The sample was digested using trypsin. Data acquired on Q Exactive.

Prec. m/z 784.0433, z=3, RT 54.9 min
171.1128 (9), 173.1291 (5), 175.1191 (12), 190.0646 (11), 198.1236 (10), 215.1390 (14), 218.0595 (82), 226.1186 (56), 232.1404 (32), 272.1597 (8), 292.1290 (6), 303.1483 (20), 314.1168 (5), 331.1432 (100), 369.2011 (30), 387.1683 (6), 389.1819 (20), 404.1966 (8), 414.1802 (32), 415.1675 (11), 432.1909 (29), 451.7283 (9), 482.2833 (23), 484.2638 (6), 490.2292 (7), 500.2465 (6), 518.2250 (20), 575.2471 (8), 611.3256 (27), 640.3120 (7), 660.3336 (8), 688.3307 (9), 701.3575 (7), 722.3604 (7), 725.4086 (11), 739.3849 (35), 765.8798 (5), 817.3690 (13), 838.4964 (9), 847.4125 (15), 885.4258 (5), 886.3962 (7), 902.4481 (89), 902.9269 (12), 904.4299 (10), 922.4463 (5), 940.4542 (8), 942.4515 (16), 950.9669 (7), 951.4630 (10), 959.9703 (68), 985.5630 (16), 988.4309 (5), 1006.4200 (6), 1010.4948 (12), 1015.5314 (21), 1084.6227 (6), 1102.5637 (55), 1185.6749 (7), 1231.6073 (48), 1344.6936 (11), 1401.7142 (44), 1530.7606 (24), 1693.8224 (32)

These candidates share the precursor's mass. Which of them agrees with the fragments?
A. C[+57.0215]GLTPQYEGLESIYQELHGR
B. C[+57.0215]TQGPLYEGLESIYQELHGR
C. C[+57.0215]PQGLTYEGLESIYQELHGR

Best fit: A
The counts of b and y ions that match are 23 for A, 19 for B and 19 for C.

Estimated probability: 99%
Interpreted peaks: internal GL 171.1128; y1 175.1191; a2 190.0646; internal PQ-CO 198.1236; internal LT 215.1390; b2 218.0595; internal PQ 226.1186; y2 232.1404; internal GLT 272.1597; internal QY 292.1290; a3 303.1483; b3 331.1432; y3 369.2011; internal PQY 389.1819; a4 404.1966; b4-H2O 414.1802; b4 432.1909; y7²⁺ 451.7283; y4 482.2833; internal TPQY 490.2292; internal PQYE 518.2250; internal PQYEG 575.2471; y5 611.3256; internal PQYEGL 688.3307; y12²⁺ 701.3575; y6-NH3 722.3604; y6 739.3849; y13²⁺ 765.8798; y14²⁺ 847.4125; y7-NH3 885.4258; y7 902.4481; y15-NH3²⁺ 902.9269; y16-H2O²⁺ 950.9669; y16-NH3²⁺ 951.4630; y16²⁺ 959.9703; y17²⁺ 1010.4948; y8 1015.5314; y9 1102.5637; y10 1231.6073; y11 1344.6936; y12 1401.7142; y13 1530.7606; y14 1693.8224